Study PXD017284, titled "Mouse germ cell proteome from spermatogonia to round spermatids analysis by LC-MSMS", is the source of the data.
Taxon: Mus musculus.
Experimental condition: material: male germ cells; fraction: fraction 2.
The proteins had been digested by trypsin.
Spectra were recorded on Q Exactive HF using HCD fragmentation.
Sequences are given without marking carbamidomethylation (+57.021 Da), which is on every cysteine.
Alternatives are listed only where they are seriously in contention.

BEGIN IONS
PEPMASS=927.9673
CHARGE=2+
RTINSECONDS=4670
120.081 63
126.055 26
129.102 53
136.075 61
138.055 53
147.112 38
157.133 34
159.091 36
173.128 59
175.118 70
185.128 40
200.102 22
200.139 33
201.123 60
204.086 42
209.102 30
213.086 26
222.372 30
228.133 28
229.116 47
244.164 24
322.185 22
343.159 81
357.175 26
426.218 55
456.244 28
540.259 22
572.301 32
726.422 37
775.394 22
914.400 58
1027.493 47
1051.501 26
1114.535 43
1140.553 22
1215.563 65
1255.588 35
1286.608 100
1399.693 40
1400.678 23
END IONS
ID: VENLLATSLLEMDHNR (confidence 99%)
PTMs: none; Chemical formula: C78H131N23O27S; Theoretical neutral mass: 1853.9305 Da; Error: -5.7 ppm; Explained intensity: 48%; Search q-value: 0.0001; Protein: Rho GTPase-activating protein 5 (Arhgap5, P97393); Protein positions: 568-583; Protein's organism: Mus musculus; Precursor neutral mass: 1853.920 Da; Residues the ladder does not order: V1-E2, L9-D13, H14-N15
Identified fragments: 175.118 [y1]; 426.218 [y3]; 1027.493 [y8]; 1114.535 [y9]; 1215.563 [y10]; 1286.608 [y11]; 1399.693 [y12]; 229.116 [b2]; 343.159 [b3]; 456.244 [b4]; 201.123 [a2]; 157.133 [LA-CO internal]; 185.128 [LA internal]; 200.139 [NL-CO internal]; 228.133 [NL internal]; 357.175 [ENL internal]